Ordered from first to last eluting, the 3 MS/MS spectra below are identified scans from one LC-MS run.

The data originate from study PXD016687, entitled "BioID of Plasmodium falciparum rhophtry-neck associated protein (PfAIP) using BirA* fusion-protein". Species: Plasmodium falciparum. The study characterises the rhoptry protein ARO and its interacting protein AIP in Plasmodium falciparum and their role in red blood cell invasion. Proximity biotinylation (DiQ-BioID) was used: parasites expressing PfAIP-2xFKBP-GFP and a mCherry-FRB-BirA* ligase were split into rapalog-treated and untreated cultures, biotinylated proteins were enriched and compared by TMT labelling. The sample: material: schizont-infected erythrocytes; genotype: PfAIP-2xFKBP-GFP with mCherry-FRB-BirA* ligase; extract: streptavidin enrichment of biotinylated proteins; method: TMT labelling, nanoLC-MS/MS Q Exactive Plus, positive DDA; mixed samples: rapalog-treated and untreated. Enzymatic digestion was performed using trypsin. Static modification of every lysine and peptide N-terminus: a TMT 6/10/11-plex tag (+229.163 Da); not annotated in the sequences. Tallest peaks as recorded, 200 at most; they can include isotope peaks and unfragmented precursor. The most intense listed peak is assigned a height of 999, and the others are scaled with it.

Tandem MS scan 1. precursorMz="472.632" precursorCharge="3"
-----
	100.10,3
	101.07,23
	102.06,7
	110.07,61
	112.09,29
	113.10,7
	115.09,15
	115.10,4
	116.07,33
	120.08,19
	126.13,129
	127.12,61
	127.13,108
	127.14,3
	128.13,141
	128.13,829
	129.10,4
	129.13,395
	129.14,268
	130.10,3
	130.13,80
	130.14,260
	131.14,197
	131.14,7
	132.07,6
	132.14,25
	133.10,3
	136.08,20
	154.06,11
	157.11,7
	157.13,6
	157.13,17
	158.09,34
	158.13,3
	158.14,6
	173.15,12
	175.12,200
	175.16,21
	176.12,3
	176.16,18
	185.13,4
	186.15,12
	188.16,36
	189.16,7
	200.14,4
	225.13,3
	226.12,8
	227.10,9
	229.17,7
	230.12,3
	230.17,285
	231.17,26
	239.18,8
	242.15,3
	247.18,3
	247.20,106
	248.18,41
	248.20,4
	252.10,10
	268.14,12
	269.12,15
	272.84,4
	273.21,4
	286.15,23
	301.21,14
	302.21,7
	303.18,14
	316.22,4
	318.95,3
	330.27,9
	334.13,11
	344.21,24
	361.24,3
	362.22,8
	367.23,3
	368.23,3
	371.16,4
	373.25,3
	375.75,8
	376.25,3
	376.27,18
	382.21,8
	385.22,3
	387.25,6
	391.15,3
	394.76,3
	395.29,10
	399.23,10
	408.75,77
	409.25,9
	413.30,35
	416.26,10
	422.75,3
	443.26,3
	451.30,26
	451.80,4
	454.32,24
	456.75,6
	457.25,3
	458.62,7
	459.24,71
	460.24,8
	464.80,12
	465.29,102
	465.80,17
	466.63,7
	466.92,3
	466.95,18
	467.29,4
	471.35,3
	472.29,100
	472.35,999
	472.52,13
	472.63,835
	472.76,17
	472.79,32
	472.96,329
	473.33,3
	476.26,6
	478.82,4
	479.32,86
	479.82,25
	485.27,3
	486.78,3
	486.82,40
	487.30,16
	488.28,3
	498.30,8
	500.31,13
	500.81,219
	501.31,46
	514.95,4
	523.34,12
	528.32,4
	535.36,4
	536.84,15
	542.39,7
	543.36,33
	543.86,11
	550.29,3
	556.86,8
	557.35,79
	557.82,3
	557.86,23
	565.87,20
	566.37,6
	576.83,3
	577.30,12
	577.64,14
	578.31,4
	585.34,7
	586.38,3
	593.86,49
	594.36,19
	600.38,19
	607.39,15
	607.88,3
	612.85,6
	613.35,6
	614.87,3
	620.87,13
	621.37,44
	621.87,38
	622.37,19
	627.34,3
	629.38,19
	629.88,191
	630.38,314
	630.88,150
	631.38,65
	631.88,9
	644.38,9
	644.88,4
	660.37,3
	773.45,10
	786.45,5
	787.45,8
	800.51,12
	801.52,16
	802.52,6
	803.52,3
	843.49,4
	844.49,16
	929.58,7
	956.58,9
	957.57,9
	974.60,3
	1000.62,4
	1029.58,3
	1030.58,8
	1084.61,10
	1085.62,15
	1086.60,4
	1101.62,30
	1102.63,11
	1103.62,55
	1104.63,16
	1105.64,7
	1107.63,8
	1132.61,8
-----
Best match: NDKLALQR
How sure: very strong, 99%
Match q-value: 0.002 | Protein match: Heat shock protein hsp70 homologue Pfhsp70-3 (pfhsp70-3, Q9GUX1) | Protein positions: 273-280
Peak labels: 101.07 -> immonium Q, 112.09 -> immonium R-NH3, 126.13 -> tag reporter, 127.12 -> tag reporter, 127.13 -> tag reporter, 127.14 -> tag reporter, 128.13 -> tag reporter, 128.13 -> tag reporter, 129.13 -> tag reporter, 129.14 -> tag reporter, 130.13 -> tag reporter, 130.14 -> tag reporter, 131.14 -> tag reporter, 131.14 -> tag reporter, 132.14 -> tag reporter iso1, 157.11 -> y1-H2O, 158.09 -> y1-NH3, 175.12 -> y1, 176.12 -> y1 iso1, 230.17 -> whole tag, 231.17 -> whole tag iso1, 286.15 -> y2-NH3, 303.18 -> y2, 316.22 -> a1, 344.21 -> b1, 399.23 -> y3-NH3, 408.75 -> b3++, 409.25 -> b3++ iso1, 416.26 -> y3, 459.24 -> b2, 460.24 -> b2 iso1, 465.29 -> b4++, 465.80 -> b4++ iso1, 466.63 -> p-H2O+++, 466.95 -> p-NH3+++, 467.29 -> p-NH3+++ iso1, 472.63 -> p+++, 472.96 -> p+++ iso1, 479.32 -> y6++, 479.82 -> y6++ iso1, 487.30 -> y4, 500.81 -> b5++, 501.31 -> b5++ iso1, 528.32 -> y7-NH3++, 536.84 -> y7++, 542.39 -> int(KLA), 557.35 -> b6++, 557.86 -> b6++ iso1, 586.38 -> int(DKL), 600.38 -> y5, 929.58 -> b4, 1000.62 -> b5

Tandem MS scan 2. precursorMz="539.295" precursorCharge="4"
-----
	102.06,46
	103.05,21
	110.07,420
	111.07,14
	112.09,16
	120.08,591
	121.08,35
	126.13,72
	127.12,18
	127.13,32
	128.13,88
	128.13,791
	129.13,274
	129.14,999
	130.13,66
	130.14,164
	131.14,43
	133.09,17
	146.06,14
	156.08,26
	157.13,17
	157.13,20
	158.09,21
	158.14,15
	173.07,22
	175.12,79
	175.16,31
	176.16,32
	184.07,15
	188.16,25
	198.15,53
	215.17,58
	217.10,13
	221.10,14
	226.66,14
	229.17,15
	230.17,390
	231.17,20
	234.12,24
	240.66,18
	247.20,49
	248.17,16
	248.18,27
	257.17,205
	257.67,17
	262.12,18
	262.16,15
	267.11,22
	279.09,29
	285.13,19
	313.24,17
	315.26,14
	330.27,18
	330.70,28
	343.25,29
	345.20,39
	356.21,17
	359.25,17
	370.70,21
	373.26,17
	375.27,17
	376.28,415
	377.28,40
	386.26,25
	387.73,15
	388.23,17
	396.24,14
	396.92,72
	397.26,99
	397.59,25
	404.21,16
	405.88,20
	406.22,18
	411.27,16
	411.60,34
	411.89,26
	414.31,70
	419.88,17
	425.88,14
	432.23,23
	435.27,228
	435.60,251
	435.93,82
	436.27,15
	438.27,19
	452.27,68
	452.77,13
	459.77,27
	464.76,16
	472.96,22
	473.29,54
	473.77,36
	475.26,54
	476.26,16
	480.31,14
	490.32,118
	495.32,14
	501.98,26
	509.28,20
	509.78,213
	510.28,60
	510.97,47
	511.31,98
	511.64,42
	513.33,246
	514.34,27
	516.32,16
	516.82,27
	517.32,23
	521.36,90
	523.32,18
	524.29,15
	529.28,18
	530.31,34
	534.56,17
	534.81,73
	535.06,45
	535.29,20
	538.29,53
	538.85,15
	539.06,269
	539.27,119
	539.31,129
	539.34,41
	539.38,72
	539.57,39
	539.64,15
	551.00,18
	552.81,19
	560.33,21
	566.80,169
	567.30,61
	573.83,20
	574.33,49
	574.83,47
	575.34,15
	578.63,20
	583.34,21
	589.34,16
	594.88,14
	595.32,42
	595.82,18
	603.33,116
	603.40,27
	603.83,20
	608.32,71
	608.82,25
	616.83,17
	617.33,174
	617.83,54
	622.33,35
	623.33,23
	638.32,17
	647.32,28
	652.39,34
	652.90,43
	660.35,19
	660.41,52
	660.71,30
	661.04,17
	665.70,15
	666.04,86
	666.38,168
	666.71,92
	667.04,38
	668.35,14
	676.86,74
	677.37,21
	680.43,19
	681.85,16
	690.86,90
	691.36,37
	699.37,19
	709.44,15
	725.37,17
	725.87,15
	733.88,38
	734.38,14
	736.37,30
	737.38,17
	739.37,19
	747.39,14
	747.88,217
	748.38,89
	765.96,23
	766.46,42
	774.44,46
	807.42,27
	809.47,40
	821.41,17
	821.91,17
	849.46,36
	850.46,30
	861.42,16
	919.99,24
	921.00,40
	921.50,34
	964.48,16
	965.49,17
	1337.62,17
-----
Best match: DSNKDNTFNFHK
How sure: very strong, 99%
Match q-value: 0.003 | Protein match: Rhoptry-associated leucine zipper-like protein 1 (ralp1, A0A193PDH1) | Protein positions: 178-189
Peak labels: 110.07 -> immonium H, 111.07 -> immonium H iso1, 120.08 -> immonium F, 121.08 -> immonium F iso1, 126.13 -> tag reporter, 127.12 -> tag reporter, 127.13 -> tag reporter, 128.13 -> tag reporter, 128.13 -> tag reporter, 129.13 -> tag reporter, 129.14 -> tag reporter, 130.13 -> tag reporter, 130.14 -> tag reporter, 131.14 -> tag reporter, 230.17 -> whole tag, 231.17 -> whole tag iso1, 234.12 -> int(FN-CO), 257.17 -> y2++, 257.67 -> y2++ iso1, 262.12 -> int(FN), 285.13 -> int(FH), 330.70 -> y3++, 345.20 -> b1, 359.25 -> y1-NH3, 376.28 -> y1, 377.28 -> y1 iso1, 387.73 -> y4++, 432.23 -> b2, 452.27 -> b4++, 452.77 -> b4++ iso1, 473.29 -> int(KD), 495.32 -> y2-H2O, 509.78 -> b5++, 510.28 -> b5++ iso1, 513.33 -> y2, 514.34 -> y2 iso1, 566.80 -> b6++, 567.30 -> b6++ iso1, 608.32 -> b7-H2O++, 608.82 -> b7-H2O++ iso1, 617.33 -> b7++, 617.83 -> b7++ iso1, 681.85 -> b8-H2O++, 690.86 -> b8++, 691.36 -> b8++ iso1, 739.37 -> b9-NH3++, 747.88 -> b9++, 748.38 -> b9++ iso1, 774.44 -> y4, 821.41 -> b10++, 821.91 -> b10++ iso1

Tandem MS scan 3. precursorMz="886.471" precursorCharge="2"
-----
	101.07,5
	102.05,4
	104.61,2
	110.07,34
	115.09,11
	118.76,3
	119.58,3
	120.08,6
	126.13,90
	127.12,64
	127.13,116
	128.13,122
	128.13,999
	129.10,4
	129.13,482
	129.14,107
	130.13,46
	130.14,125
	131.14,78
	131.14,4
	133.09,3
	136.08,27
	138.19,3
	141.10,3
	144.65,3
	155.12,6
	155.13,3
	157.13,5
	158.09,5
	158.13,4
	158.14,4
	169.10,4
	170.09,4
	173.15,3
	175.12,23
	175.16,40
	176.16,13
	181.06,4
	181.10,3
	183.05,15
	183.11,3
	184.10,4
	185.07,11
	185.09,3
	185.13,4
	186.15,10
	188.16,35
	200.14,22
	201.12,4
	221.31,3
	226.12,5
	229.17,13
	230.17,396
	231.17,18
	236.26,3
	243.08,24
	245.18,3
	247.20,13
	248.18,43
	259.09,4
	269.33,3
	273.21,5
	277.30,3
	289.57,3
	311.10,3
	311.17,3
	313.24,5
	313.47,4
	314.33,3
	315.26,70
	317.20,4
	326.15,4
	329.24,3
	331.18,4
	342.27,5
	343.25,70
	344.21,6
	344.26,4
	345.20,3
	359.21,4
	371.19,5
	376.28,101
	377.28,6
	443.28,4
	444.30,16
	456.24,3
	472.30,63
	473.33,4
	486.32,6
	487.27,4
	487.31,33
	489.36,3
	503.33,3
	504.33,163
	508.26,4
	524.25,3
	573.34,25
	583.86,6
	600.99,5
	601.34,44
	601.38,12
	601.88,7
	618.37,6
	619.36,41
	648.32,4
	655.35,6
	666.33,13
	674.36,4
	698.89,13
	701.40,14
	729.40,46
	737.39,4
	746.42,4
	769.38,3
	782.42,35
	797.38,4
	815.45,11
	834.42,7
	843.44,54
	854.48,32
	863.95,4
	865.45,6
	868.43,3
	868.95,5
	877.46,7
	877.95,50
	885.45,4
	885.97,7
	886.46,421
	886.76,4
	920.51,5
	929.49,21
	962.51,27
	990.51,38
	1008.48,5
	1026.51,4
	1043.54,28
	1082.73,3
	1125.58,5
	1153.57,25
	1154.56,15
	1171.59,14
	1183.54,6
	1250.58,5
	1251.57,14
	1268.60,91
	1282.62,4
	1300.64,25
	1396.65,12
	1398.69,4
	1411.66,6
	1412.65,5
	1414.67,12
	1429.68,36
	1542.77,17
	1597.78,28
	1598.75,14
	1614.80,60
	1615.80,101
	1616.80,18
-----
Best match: IEEQNFYDQK
How sure: very strong, 99%
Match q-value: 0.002 | Protein match: Tetratricopeptide repeat protein, putative (PF3D7_0921600, Q8I2T7) | Protein positions: 1018-1027
Peak labels: 101.07 -> immonium Q, 102.05 -> immonium E, 120.08 -> immonium F, 126.13 -> tag reporter, 127.12 -> tag reporter, 127.13 -> tag reporter, 128.13 -> tag reporter, 128.13 -> tag reporter, 129.13 -> tag reporter, 129.14 -> tag reporter, 130.13 -> tag reporter, 130.14 -> tag reporter, 131.14 -> tag reporter, 131.14 -> tag reporter, 136.08 -> immonium Y, 230.17 -> whole tag, 231.17 -> whole tag iso1, 259.09 -> int(EE), 315.26 -> a1, 343.25 -> b1, 344.26 -> b1 iso1, 376.28 -> y1, 377.28 -> y1 iso1, 444.30 -> a2, 456.24 -> y5-H2O++, 472.30 -> b2, 486.32 -> y2-H2O, 487.31 -> y2-NH3, 504.33 -> y2, 573.34 -> a3, 601.34 -> b3, 619.36 -> y3, 701.40 -> a4, 729.40 -> b4, 782.42 -> y4, 815.45 -> a5, 843.44 -> b5, 877.46 -> p-H2O++, 877.95 -> p-NH3++, 886.46 -> p++, 929.49 -> y5, 962.51 -> a6, 990.51 -> b6, 1026.51 -> y6-NH3, 1043.54 -> y6, 1125.58 -> a7, 1153.57 -> b7, 1154.56 -> b7 iso1, 1171.59 -> y7, 1250.58 -> b8-H2O, 1251.57 -> b8-NH3, 1268.60 -> b8, 1282.62 -> y8-H2O, 1300.64 -> y8, 1396.65 -> b9, 1411.66 -> y9-H2O, 1412.65 -> y9-H2O iso1, 1429.68 -> y9